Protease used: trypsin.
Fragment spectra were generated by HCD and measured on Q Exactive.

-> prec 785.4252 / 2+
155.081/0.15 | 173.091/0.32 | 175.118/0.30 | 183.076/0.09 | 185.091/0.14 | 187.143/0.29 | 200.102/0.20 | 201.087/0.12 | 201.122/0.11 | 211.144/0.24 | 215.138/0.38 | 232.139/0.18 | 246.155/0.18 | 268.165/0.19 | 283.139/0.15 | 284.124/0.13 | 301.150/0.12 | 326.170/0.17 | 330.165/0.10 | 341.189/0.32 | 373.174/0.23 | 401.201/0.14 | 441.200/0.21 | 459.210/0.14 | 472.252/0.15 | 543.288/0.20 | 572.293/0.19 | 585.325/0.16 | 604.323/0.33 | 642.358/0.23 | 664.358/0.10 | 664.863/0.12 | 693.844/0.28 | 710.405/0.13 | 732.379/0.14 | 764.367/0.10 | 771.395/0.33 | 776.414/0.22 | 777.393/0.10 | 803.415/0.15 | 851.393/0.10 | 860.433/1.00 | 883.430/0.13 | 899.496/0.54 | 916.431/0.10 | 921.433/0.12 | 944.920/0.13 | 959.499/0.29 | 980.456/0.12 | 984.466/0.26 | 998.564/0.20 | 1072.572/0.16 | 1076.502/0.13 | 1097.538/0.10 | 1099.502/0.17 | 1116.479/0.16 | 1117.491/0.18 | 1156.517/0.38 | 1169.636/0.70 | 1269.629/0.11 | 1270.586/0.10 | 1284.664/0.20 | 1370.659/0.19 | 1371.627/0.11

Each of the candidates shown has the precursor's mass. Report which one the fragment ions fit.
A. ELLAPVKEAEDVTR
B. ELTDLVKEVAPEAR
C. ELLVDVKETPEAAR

The peptide is ELTDLVKEVAPEAR (B).

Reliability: very high, 99%
Matched peaks: y1 at 175.12, a2 at 215.14, y2 at 246.16, internal VAP at 268.17, b3-H2O at 326.17, internal LTD at 330.17, b4-H2O at 441.20, b4 at 459.21, y4 at 472.25, y5 at 543.29, b5 at 572.29, y6 at 642.36, y12^2+ at 664.36, y12^2+ 13C at 664.86, y7 at 771.40, y8 at 899.50, y9 at 998.56